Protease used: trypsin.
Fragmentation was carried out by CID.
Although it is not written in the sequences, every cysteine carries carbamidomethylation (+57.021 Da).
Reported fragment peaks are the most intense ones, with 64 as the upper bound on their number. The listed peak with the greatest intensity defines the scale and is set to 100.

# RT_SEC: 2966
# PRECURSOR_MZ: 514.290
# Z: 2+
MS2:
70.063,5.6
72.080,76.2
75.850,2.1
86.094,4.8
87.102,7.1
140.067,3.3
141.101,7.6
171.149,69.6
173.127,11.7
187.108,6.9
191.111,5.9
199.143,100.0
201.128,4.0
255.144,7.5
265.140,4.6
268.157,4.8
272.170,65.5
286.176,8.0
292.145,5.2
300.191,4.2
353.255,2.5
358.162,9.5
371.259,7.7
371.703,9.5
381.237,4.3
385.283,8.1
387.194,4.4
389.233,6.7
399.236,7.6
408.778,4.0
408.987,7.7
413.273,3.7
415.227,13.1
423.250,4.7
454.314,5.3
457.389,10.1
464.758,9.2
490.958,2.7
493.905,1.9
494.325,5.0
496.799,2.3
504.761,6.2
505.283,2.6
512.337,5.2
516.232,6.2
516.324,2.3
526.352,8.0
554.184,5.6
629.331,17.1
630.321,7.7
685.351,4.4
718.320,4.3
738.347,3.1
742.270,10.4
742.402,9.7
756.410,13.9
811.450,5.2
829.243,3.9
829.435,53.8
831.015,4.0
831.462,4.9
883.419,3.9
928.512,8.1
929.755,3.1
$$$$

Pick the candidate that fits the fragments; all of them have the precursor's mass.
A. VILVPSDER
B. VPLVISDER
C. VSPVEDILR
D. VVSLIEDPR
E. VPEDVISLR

Choose D, VVSLIEDPR. Matched fragment ions of the b and y series: 2 for A, 3 for B, 4 for C, 14 for D and 3 for E.

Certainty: 0.99
Ion assignments:
m/z 272.170: y2
m/z 387.194: y3
m/z 516.232: y4
m/z 629.331: y5
m/z 742.402: y6
m/z 371.703: y6^2+
m/z 829.435: y7
m/z 415.227: y7^2+
m/z 928.512: y8
m/z 464.758: y8^2+
m/z 199.143: b2
m/z 286.176: b3
m/z 512.337: b5
m/z 756.410: b7
m/z 255.144: y2-NH3
m/z 494.325: b5-H2O
m/z 171.149: a2
m/z 505.283: precursor-H2O^2+
m/z 187.108: int. VS
m/z 300.191: int. VSL
m/z 358.162: int. IED
m/z 413.273: int. VSLI
m/z 70.063: imm P
m/z 72.080: imm V
m/z 86.094: imm L/I